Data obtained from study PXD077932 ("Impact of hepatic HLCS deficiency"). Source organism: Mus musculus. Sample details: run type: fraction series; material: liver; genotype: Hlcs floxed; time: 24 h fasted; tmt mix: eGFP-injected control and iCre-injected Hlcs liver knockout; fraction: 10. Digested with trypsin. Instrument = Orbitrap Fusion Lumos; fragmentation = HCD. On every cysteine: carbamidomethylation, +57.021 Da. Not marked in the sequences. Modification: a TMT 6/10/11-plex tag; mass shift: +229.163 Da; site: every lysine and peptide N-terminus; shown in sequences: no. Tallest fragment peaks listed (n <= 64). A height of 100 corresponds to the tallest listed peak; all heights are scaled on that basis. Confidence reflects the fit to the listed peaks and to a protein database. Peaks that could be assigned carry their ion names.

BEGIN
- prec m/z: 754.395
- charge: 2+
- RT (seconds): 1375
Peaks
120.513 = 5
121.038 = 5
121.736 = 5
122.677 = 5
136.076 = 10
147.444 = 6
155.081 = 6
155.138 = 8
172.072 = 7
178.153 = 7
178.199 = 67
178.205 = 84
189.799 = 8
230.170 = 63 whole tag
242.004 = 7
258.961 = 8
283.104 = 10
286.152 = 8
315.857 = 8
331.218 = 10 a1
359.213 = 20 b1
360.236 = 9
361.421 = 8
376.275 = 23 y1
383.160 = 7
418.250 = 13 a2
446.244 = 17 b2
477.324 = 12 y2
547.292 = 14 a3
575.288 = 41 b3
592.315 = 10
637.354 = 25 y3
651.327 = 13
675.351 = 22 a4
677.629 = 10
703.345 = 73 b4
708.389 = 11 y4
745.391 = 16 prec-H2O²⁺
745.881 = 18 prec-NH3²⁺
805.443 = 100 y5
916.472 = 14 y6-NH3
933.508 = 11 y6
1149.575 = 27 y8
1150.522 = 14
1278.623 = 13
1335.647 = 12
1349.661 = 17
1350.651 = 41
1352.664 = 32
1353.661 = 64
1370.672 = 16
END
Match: ESEQPACTK
Conf.: 99%
PTMs: only the fixed ones